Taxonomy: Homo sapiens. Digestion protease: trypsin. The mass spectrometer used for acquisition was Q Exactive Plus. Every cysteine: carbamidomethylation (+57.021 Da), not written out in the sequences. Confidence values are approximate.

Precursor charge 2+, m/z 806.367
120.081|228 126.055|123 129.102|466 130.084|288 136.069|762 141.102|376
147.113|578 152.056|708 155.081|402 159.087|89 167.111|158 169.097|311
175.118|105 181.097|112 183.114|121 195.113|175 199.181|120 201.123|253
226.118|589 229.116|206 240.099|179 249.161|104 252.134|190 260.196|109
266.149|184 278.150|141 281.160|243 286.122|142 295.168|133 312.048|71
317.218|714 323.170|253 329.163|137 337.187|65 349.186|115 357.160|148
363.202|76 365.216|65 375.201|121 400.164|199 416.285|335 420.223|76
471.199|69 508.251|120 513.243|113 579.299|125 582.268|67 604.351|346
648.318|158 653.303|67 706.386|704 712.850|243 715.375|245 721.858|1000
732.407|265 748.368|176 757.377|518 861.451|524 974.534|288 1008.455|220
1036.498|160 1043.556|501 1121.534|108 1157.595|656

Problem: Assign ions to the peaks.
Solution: 147.113 is y(1) | 260.196 is y(2) | 317.218 is y(3) | 416.285 is y(4) | 604.351 is y(6) | 732.407 is y(7) | 861.451 is y(8) | 974.534 is y(9) | 169.097 is b(2) | 226.118 is b(3) | 357.160 is b(4) | 471.199 is b(5) | 129.102 is y(1)-H2O | 130.084 is y(1)-NH3 | 715.375 is y(7)-NH3 | 1043.556 is y(10)-H3PO4 | 1157.595 is y(11)-H3PO4 | 579.299 is y(11)-H3PO4++ | 721.858 is y(14)-H3PO4++ | 653.303 is b(7)-H3PO4 | 141.102 is a(2) | 329.163 is a(4) | 757.377 is precursor-H3PO4++ | 155.081 is internal-PG | 286.122 is internal-PGM | 400.164 is internal-PGMN

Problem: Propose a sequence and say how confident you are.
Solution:
1) APGMNS(+79.97)LEQGMVGLK - near certain

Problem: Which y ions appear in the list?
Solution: y1, y2, y3, y4, y6, y7, y8 and y9.

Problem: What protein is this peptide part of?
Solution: YTH domain-containing family protein 1 (YTHDF1, Q9BYJ9), residues 177 to 191.

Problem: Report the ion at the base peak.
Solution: m/z 721.858 corresponds to y(14)-H3PO4++, i.e. the last 14 residues (PGMNSLEQGMVGLK), charge 2+ after loss of phosphoric acid.

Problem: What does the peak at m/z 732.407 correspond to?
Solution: The peak at m/z 732.407 is assigned to y(7), which represents the last 7 residues (QGMVGLK), charge 1+.